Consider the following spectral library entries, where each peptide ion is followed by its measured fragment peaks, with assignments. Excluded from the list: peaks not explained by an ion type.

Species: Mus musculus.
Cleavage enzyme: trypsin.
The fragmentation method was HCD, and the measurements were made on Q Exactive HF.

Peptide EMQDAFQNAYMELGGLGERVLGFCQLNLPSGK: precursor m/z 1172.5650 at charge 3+
101.071 196 immonium Q
120.081 110 immonium F
167.081 92 int. PS-H2O
185.092 103 int. PS
204.134 75 y2
233.095 151 a2
243.080 154 b2-H2O
244.093 218 int. QD
261.090 74 b2
315.129 145 int. QDA
370.208 103 y4-H2O
371.138 270 b3-H2O
388.218 999 y4
389.149 85 b3
486.165 461 b4-H2O
501.303 135 y5
504.175 69 b4
557.202 296 b5-H2O
575.213 141 b5
615.344 99 y6
859.457 73 y16²⁺
973.020 148 y19²⁺
1017.406 75 b9-H2O
1029.559 97 y20²⁺
1094.083 98 y21²⁺
1159.611 123 y22²⁺
1241.128 133 y23²⁺
1241.632 228 y23²⁺+i
1333.671 141 y25²⁺
1334.172 260 y25²⁺+i
1389.192 78 y26-NH3²⁺
1397.702 90 y26²⁺
1398.199 197 y26²⁺+i
1471.237 99 y27²⁺
1471.734 210 y27²⁺+i
Probability correct: 0.99

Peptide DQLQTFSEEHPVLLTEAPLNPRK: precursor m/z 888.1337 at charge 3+
110.072 87 immonium H
120.081 128 immonium F
129.102 79 y1-H2O
147.113 93 y1
226.083 94 b2-H2O
227.065 116 b2-NH3
242.150 85 int. QL
244.093 999 b2
249.124 84 int. TF
357.176 216 b3
400.265 88 y3
724.445 335 y6
792.961 80 y14²⁺
795.487 133 y7
924.526 102 y8
965.526 207 y17²⁺
1025.563 181 y9
1039.058 204 y18²⁺
1081.072 64 y19-NH3²⁺
1089.583 424 y19²⁺
1144.599 60 y20-H2O²⁺
1145.104 195 y20-NH3²⁺
1153.611 210 y20²⁺
1210.164 141 y21²⁺
1251.734 73 y11
1447.860 258 y13
Probability correct: 0.99